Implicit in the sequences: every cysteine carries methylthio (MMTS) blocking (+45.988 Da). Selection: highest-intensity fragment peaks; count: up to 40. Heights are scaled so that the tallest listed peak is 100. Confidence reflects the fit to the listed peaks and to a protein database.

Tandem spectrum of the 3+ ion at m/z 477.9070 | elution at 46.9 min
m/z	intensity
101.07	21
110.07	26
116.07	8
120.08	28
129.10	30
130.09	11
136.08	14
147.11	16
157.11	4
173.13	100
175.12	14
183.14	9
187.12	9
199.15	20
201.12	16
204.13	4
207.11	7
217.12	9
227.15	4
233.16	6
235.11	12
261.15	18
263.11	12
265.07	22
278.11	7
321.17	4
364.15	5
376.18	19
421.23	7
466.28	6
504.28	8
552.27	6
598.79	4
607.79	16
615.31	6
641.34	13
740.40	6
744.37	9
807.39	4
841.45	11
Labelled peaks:
173.13: a2
110.07: immonium H
376.18: y4
261.15: y3
607.79: y11-17^2+
147.11: y1
641.34: y6
841.45: y8
130.09: y1-17
504.28: y5
421.23: y8^2+
552.27: y10^2+
740.40: y7
466.28: int TVHK
321.17: y6^2+
204.13: y2
Peptide: SIQCLTVHKN[Deamidated]GGK
Assignment confidence: 99%
Bonds covered: 9 of 12; Source protein: WD repeat-containing protein 1 (WDR1, O93277); Protein positions: 324-336; Observed mass: 1430.699 Da; Stretches of unproven order: S1-Q3, C4-L5

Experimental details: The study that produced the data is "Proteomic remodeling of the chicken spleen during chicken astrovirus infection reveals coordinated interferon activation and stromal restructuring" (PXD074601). The specimen is from Gallus gallus. Sample conditions: strain: specific-pathogen-free White Leghorn; material: spleen; time: 4 days post-infection. Digestion protease: trypsin. Instrument for these spectra: Q Exactive.